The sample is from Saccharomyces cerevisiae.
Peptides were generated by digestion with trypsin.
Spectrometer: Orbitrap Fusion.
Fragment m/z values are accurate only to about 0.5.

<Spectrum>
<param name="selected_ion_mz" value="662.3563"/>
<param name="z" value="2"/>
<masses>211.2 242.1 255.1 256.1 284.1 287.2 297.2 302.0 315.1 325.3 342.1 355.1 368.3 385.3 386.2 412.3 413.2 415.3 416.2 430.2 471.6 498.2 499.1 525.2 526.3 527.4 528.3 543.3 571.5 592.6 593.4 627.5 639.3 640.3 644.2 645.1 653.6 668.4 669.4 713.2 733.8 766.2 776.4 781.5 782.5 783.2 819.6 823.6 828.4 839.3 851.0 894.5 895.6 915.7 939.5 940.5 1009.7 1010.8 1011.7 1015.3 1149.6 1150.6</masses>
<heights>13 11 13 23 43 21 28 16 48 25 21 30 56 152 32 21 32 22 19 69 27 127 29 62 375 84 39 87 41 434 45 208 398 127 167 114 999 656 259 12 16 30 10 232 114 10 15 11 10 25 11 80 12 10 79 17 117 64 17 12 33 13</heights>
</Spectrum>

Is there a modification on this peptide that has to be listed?
Yes, carbamidomethylation on E7.

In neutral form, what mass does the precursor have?
1322.698 Da. Working: subtract the proton mass 1.00728 from the m/z, then multiply by 2.

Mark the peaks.
| m/z | ion |
|---|---|
| 385.3 | y(3) |
| 571.5 | y(4) |
| 668.4 | y(5) |
| 781.5 | y(6) |
| 894.5 | y(7) |
| 1009.7 | y(8) |
| 315.1 | b(2) |
| 430.2 | b(3) |
| 543.3 | b(4) |
| 939.5 | b(7) |
| 1149.6 | b(9) |
| 368.3 | y(3)-NH3 |
| 297.2 | b(2)-H2O |
| 412.3 | b(3)-H2O |
| 413.2 | b(3)-NH3 |
| 525.2 | b(4)-H2O |
| 526.3 | b(4)-NH3 |
| 639.3 | b(5)-NH3 |
| 287.2 | a(2) |
| 653.6 | prec-H2O^2 |
| 386.2 | y(3)+i |
| 527.4 | b(4)-NH3+i |
| 640.3 | b(5)-NH3+i |
| 669.4 | y(5)+i |
| 782.5 | y(6)+i |
| 895.6 | y(7)+i |
| 940.5 | b(7)+i |
| 1010.8 | y(8)+i |
| 1150.6 | b(9)+i |

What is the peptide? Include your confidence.
QWDLLPE(+57.02)PIR - probable, 90%

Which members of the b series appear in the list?
b2, b3, b4, b7 and b9.

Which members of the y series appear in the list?
y3, y4, y5, y6, y7 and y8.

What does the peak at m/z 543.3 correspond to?
m/z 543.3, ion b(4), the first 4 residues (QWDL), charge 1+.

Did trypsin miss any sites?
None.